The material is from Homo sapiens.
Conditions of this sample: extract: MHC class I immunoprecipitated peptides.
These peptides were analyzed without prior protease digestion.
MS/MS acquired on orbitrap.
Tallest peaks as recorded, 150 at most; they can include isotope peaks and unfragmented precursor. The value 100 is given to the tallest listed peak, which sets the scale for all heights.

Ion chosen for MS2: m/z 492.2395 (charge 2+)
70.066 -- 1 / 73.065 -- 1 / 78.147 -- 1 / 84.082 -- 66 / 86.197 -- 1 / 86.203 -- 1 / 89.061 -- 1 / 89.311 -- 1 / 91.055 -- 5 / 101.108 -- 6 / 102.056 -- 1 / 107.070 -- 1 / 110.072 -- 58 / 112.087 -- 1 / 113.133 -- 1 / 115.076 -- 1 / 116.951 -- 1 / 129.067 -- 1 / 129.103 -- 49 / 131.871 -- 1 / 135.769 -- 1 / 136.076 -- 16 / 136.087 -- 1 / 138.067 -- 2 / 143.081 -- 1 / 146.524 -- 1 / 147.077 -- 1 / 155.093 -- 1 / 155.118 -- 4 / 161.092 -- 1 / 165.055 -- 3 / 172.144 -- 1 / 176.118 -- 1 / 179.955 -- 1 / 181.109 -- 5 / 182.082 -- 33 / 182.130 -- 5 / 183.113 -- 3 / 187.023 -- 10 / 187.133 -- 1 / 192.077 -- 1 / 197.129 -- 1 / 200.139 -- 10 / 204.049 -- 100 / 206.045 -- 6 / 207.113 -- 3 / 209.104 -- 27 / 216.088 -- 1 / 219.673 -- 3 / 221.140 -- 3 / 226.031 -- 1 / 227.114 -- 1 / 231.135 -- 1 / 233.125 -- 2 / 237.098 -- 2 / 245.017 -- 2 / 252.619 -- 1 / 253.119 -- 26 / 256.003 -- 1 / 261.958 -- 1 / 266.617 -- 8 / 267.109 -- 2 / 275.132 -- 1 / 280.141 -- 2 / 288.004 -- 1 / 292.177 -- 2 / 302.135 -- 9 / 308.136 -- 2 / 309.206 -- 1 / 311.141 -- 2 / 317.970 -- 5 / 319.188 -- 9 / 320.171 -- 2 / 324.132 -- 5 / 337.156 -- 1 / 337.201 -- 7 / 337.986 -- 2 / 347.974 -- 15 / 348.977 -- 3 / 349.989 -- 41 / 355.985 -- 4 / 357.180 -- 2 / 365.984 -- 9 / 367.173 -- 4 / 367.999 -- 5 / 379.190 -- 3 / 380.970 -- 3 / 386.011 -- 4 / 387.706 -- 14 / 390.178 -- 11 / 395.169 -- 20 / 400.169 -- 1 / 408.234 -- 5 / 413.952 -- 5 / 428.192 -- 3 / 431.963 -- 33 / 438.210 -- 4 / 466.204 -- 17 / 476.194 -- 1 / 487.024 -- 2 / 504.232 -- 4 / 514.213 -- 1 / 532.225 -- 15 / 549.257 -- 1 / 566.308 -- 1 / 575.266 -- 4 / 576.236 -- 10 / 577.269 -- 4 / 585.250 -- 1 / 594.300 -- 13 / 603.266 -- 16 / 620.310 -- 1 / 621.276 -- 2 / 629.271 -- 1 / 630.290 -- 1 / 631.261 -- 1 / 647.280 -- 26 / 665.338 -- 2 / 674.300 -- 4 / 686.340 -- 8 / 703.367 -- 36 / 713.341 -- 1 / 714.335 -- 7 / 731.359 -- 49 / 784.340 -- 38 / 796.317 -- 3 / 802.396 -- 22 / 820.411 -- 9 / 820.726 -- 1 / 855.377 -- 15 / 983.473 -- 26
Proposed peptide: KAHAGEHAY
Match confidence: confident, 99%
Modifications: none; Chemical formula: C43H62N14O13; Theoretical neutral mass: 982.4621 Da; Explained intensity: 50%; Backbone bonds with an ion: 7 of 8; Source protein: Zinc finger protein 462 (ZNF462, Q96JM2); Protein positions: 2075-2083
Peak identities: imm. K-NH3 at 84.08 | a1 at 101.11 | imm. E at 102.06 | imm. H at 110.07 | imm. Y at 136.08 | a2 at 172.14 | y1 at 182.08 | b2-H2O at 182.13 | b2-NH3 at 183.11 | b2 at 200.14 | y2 at 253.12 | internal-AHA at 280.14 | a3 at 309.21 | b3-H2O at 319.19 | b3-NH3 at 320.17 | internal-GEH at 324.13 | b3 at 337.20 | b7-H2O++ at 357.18 | y3 at 390.18 | internal-HAGE at 395.17 | b4 at 408.23 | y8++ at 428.19 | a6 at 566.31 | y5 at 576.24 | b6-NH3 at 577.27 | b6 at 594.30 | y6-H2O at 629.27 | y6 at 647.28 | a7 at 703.37 | b7-NH3 at 714.34 | b7 at 731.36 | y7 at 784.34 | b8 at 802.40 | y8 at 855.38 | parent at 983.47